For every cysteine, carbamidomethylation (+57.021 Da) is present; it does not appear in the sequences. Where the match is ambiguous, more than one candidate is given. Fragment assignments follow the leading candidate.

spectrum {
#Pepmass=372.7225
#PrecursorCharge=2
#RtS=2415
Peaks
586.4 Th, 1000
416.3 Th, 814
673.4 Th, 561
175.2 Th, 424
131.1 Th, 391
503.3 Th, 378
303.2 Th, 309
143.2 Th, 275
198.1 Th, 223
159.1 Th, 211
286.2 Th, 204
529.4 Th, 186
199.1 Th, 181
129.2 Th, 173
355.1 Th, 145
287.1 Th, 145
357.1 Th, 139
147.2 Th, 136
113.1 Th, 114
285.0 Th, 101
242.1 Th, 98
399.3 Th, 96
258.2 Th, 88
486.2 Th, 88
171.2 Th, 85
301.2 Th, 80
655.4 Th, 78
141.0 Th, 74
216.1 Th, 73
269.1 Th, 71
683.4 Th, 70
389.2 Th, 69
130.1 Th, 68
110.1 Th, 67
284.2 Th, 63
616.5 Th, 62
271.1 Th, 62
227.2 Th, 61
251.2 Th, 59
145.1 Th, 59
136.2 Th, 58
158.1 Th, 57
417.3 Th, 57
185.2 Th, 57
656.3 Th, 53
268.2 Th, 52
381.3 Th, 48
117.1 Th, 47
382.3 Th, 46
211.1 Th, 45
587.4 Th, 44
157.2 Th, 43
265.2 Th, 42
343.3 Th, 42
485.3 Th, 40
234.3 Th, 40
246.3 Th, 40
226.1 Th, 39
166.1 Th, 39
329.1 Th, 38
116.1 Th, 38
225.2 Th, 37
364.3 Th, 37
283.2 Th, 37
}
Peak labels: 175.2 -> y1, 303.2 -> y2, 416.3 -> y3, 529.4 -> y4, 586.4 -> y5, 673.4 -> y6, 159.1 -> b2, 216.1 -> b3, 329.1 -> b4, 157.2 -> y1-H2O, 286.2 -> y2-NH3, 399.3 -> y3-NH3, 655.4 -> y6-H2O, 141.0 -> b2-H2O, 198.1 -> b3-H2O, 131.1 -> a2, 301.2 -> a4, 417.3 -> y3 isotope, 587.4 -> y5 isotope
What it could be:
- ASGLLQR - confident
Calculated monoisotopic mass: 743.4290 Da
Mass error: +2.0 ppm
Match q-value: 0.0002

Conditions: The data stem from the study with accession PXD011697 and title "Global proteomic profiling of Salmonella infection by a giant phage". Organism of origin: Salmonella phage SPN3US. Conditions of this sample: material: cells; medium: M9CA medium with glucose. The digest was prepared with trypsin. What were the spectra measured on? Orbitrap Fusion Lumos. Fragments were measured at unit resolution, so match them within 0.5 m/z.